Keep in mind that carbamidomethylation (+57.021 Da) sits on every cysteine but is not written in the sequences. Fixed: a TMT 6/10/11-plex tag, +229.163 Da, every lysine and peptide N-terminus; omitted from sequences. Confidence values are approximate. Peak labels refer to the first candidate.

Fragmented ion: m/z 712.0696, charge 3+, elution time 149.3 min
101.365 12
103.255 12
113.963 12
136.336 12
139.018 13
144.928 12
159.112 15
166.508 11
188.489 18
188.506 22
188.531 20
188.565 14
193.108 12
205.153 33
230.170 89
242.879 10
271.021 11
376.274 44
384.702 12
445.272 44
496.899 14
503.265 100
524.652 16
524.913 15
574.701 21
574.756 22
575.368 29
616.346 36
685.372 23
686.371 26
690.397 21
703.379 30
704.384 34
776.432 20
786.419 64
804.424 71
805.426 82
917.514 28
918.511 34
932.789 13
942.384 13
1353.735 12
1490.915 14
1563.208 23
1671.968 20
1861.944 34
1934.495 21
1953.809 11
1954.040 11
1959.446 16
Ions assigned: 376.274 (y1), 575.368 (y3), 690.397 (y4), 805.426 (y5), 918.511 (y6), 503.265 (b3), 616.346 (b4), 703.379 (b5), 804.424 (b6), 917.514 (b7), 685.372 (b5-18), 786.419 (b6-18), 776.432 (a6), 230.170 (intact tag)
Candidate: TGDLSTILSVIDDAQK (confidence 99%)
Formula: C87[13C]8H162N20[15N]2O32
Monoisotopic mass: 2133.1935 Da
Precursor mass error: -3.0 ppm
Explained intensity: 52%
Backbone bonds with an ion: 10 of 15
Protein: Phospholipase D family, member 7 (pld7, A0A671YAC6)
Protein's organism: Sparus aurata
Precursor neutral mass: 2133.187 Da
Order not shown by the fragments: T1-D3, L8-V10, A14-Q15

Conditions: The sample material stems from Sparus aurata. The peptides result from digestion with trypsin. Peptides were fragmented with HCD.